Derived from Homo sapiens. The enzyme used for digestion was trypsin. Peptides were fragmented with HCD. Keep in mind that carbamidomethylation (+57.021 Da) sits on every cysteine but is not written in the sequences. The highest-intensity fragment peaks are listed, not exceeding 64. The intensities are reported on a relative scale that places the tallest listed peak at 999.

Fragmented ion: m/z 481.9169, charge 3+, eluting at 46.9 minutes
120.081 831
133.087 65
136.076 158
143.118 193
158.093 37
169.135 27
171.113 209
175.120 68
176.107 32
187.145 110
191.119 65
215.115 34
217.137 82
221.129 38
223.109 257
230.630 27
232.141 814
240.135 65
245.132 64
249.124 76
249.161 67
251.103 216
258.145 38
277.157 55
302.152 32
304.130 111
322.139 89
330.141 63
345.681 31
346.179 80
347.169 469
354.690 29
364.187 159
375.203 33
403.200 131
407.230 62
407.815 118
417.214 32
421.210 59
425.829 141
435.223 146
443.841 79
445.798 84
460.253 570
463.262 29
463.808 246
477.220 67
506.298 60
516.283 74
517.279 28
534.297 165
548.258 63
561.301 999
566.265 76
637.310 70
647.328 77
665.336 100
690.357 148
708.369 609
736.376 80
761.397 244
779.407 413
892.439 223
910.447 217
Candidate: VASYIMAFTLDGR (prob. 99%)
Precursor mass error: +4.2 ppm
Species: Homo sapiens
Observed mass: 1442.729 Da
Peak assignments:
120.081 831 imm F
133.087 65 unassigned
136.076 158 imm Y
143.118 193 a2
158.093 37 y1-NH3
169.135 27 unassigned
171.113 209 b2
175.120 68 y1
176.107 32 unassigned
187.145 110 unassigned
191.119 65 unassigned
215.115 34 y2-NH3
217.137 82 internal IM-CO
221.129 38 internal FT-CO
223.109 257 internal SY-CO
230.630 27 y4++
232.141 814 y2
240.135 65 b3-H2O
245.132 64 internal IM
249.124 76 internal FT
249.161 67 internal YI-CO
251.103 216 internal SY
258.145 38 b3
277.157 55 internal YI
302.152 32 unassigned
304.130 111 internal ASY-H2O
322.139 89 internal ASY
330.141 63 y3-NH3
345.681 31 y6-H2O++
346.179 80 y6-NH3++
347.169 469 y3
354.690 29 y6++
364.187 159 internal SYI
375.203 33 unassigned
403.200 131 b4-H2O
407.230 62 unassigned
407.815 118 unassigned
417.214 32 unassigned
421.210 59 b4
425.829 141 unassigned
435.223 146 internal ASYI
443.841 79 unassigned
445.798 84 unassigned
460.253 570 y4
463.262 29 unassigned
463.808 246 unassigned
477.220 67 unassigned
506.298 60 a5
516.283 74 b5-H2O
517.279 28 unassigned
534.297 165 b5
548.258 63 unassigned
561.301 999 y5
566.265 76 unassigned
637.310 70 unassigned
647.328 77 b6-H2O
665.336 100 b6
690.357 148 y6-H2O
708.369 609 y6
736.376 80 b7
761.397 244 y7-H2O
779.407 413 y7
892.439 223 y8-H2O
910.447 217 y8